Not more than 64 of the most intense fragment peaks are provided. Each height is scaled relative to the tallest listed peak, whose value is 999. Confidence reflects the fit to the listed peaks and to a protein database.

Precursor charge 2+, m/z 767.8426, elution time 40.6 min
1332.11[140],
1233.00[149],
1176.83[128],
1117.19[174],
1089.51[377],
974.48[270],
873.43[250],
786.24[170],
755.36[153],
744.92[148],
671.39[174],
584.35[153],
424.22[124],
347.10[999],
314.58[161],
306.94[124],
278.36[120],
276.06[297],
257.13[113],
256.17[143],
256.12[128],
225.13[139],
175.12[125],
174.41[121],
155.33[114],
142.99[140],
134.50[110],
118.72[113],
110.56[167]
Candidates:
1) C(cam)DAVDTSDSPQALR, probability 0.99
Modified residues: carbamidomethylation on C1; Molecular formula: C60H99N19O26S; Calculated mass: 1533.6729 Da; Precursor error: -1.5 ppm; Explained intensity: 48%; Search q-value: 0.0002; Residues the ladder does not order: C1-D2, S7-D8, P10-L13
Labelled peaks: 175.12 -> y(1) +R, 584.35 -> y(5), 671.39 -> y(6) +S, 873.43 -> y(8) +SD, 974.48 -> y(9) +T, 1089.51 -> y(10) +D, 276.06 -> b(2) +C(cam)D, 347.10 -> b(3) +A

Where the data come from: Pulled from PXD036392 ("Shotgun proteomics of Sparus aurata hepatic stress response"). Species: Sparus aurata. Experimental condition: material: liver; trial: net handling; time: 45 days. Enzyme used for proteolysis: trypsin. Spectra were acquired on Q Exactive.